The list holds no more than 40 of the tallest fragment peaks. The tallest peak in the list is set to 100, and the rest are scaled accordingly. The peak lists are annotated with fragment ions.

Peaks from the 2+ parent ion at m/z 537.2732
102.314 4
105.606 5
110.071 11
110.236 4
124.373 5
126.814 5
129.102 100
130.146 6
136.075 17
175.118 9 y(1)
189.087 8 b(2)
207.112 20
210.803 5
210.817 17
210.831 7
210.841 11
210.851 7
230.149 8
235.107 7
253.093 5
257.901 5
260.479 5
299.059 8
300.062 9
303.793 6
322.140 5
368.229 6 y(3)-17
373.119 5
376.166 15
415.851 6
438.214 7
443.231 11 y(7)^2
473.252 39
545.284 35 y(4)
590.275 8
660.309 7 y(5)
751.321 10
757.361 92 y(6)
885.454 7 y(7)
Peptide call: STKPDC(cam)PIR
Reliability: very high, 99%
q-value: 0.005; Residues the ladder does not order: S1-T2, C6-I8

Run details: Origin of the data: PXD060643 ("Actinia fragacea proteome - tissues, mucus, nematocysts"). The sample material stems from Actinia fragacea. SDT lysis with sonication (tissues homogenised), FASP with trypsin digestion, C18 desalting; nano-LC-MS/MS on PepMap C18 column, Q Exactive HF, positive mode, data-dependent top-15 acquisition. Sample details: extract: SDT buffer protein extract, trypsin digest. Cleaved with trypsin. Fragment spectra were generated by HCD and measured on Q Exactive HF.